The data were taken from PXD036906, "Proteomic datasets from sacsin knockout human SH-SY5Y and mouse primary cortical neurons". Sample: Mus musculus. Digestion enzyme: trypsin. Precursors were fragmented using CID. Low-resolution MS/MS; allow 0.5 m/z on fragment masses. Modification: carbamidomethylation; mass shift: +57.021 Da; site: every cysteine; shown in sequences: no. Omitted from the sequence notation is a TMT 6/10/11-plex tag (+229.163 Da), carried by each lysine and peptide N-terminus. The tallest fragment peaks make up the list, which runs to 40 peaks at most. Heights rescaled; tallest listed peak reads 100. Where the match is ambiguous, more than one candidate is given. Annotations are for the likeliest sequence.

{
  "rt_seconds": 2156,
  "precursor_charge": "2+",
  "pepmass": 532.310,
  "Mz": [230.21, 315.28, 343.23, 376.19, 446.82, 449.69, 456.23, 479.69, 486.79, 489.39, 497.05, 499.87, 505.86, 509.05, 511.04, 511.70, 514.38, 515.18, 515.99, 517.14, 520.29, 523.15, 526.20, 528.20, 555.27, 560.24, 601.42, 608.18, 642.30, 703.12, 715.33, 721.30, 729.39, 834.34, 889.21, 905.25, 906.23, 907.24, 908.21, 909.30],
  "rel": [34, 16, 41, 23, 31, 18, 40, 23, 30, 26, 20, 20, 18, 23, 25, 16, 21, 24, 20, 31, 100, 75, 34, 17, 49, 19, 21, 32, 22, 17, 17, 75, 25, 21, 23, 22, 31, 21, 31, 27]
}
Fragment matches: {"y4+": 509.05, "y5+": 608.18, "y6+": 721.30, "b1+": 343.23, "b2+": 456.23, "b3+": 555.27, "b4+": 642.30, "b5+": 729.39, "a1+": 315.28, "prec-H2O++": 523.15}
Potential peptides:
#1 LLVSSCR (prob. 0.99)
Modified residues: only the fixed ones | Calculated mass: 1062.6059 Da | Intensity explained: 34% | Cleavages seen: 5 of 6 | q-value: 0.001 | Protein: Beta-1,3-glucosyltransferase (B3glct, Q8BHT6) | Residues: 397-403 | Taxon: Mus musculus | Measured neutral mass: 1062.605 Da